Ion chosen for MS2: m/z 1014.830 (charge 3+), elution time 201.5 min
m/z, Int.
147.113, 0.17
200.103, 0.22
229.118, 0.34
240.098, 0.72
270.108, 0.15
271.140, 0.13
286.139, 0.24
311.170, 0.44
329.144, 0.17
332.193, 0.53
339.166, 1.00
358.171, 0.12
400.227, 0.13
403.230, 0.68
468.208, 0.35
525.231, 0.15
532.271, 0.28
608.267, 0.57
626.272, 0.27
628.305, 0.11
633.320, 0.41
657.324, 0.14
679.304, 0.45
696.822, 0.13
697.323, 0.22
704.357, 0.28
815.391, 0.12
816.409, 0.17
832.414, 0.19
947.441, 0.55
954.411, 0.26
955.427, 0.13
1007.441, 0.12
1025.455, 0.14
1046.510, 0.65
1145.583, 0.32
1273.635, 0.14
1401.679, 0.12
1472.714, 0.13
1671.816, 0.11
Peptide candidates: {"QQVEGTAQEAVSAAGAAAQQVVDQATEAGQK selected as M+1": "60%", "Q(+0.98)QVEGTAQEAVSAAGAAAQQVVDQATEAGQK": "25%"}
Protein match: Adipogenesis regulatory factor (ADIRF, Q15847)
Protein's organism: Homo sapiens
Precursor neutral mass: 3041.468 Da (M+1 peak)
Fragment annotation for the first candidate:
147.113: y1
200.103: int. AQ
229.118: int. VE
240.098: b2-NH3
271.140: int. AAQ
286.139: int. VEG
329.144: int. AQE
332.193: y3
339.166: b3-NH3
358.171: int. GTAQ
403.230: y4
468.208: b4-NH3
525.231: b5-NH3
532.271: y5
626.272: b6-NH3
633.320: y6
704.357: y7
815.391: y8-NH3
832.414: y8
947.441: y9
954.411: b9-NH3
1025.455: b10-NH3
1046.510: y10
1145.583: y11
1273.635: y12
1671.816: y17

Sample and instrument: Material from Homo sapiens was analysed. Sample conditions: material: prostate tissue, FFPE radical prostatectomy; method: Super-SILAC spike-in standard, Q Exactive; extract: whole cell protein extract, FASP digest, SAX fractionation. Protein cleavage by trypsin. Which fragmentation method? HCD.